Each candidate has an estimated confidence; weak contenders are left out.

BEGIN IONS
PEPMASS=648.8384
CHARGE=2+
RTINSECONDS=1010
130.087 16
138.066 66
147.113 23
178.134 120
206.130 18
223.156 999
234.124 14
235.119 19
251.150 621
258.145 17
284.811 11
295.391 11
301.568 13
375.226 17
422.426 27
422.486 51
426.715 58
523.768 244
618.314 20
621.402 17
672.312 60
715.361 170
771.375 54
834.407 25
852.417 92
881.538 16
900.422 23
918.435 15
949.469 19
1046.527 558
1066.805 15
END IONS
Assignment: HIPPHPQDVEK
Confidence: confident
Theoretical neutral mass: 1295.6622 Da
Share of listed intensity explained: 86%
Cleavages seen: 7 of 10
Organism: Homo sapiens
Neutral mass: 1295.662 Da
Residues whose order the peaks leave open: H1-I2, Q7-D8, V9-E10
Fragment ions:
y1-NH3: 130.087
y1: 147.113
a2: 223.156
int. PH: 235.119
b2: 251.150
y2-H2O: 258.145
y3: 375.226
y7++: 426.715
y9++: 523.768
y5: 618.314
int. PPHPQD: 672.312
y6: 715.361
y7-H2O: 834.407
y7: 852.417
y8: 949.469
y9: 1046.527

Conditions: Taxon: Homo sapiens. Sample details: method: LC-MS/MS Q Exactive. Fragmentation by HCD.